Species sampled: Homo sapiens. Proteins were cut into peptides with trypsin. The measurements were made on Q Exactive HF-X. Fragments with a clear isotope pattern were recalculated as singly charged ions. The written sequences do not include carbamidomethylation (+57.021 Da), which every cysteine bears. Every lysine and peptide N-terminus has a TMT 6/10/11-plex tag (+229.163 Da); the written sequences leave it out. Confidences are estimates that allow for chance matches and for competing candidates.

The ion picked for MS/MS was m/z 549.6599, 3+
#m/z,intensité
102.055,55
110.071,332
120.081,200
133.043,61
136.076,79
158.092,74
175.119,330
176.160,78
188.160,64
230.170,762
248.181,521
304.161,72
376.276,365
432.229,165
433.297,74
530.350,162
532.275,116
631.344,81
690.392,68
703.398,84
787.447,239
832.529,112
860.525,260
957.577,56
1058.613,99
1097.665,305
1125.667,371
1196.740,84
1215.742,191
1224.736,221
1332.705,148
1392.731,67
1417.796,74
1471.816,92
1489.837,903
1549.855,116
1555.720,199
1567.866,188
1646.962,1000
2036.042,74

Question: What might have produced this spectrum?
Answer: SDAKPPAVFTR [0.99]

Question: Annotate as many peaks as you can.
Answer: 175.119 is y1; 690.392 is y6; 787.447 is y7; 1215.742 is y9; 432.229 is b2; 860.525 is b4; 957.577 is b5; 1125.667 is b7; 1224.736 is b8; 158.092 is y1-NH3; 832.529 is a4; 1097.665 is a7; 1196.740 is a8; 1646.962 is p; 120.081 is imm F; 230.170 is cleaved tag